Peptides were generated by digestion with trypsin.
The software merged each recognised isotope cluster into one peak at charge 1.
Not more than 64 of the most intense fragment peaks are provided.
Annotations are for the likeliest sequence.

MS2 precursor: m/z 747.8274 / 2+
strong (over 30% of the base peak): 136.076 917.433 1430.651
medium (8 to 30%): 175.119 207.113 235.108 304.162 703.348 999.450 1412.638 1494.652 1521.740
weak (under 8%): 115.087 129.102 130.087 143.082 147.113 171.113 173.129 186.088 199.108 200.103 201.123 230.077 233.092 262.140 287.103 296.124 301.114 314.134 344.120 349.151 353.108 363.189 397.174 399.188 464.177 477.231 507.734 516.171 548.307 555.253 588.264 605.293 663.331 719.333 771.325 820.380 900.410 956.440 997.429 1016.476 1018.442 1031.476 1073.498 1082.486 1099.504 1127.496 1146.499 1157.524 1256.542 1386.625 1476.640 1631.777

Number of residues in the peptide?
13 amino acid residues.

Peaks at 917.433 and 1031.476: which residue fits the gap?
The gap amounts to 114.043; the matching residue is asparagine (N) at residue mass 114.043.

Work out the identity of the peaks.
147.113: y1
262.140: y2
363.189: y3
477.231: y4
605.293: y5
719.333: y6
820.380: y7
917.433: y8
1031.476: y9
1146.499: y10
235.108: b2
349.151: b3
464.177: b4
129.102: y1-18
130.087: y1-17
588.264: y5-17
900.410: y8-17
207.113: a2
1494.652: precursor
301.114: int AND
344.120: int NDN
555.253: int PTNQN
136.076: Y immonium

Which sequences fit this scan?
YANDNPTNQNTDK
Confidence: 0.99

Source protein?
Secernin-3 (LOC118266113, A0A9R0EHR0, Spodoptera frugiperda), residues 370 to 382.

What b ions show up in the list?
b2, b3 and b4.

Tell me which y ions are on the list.
y1, y2, y3, y4, y5, y6, y7, y8, y9 and y10.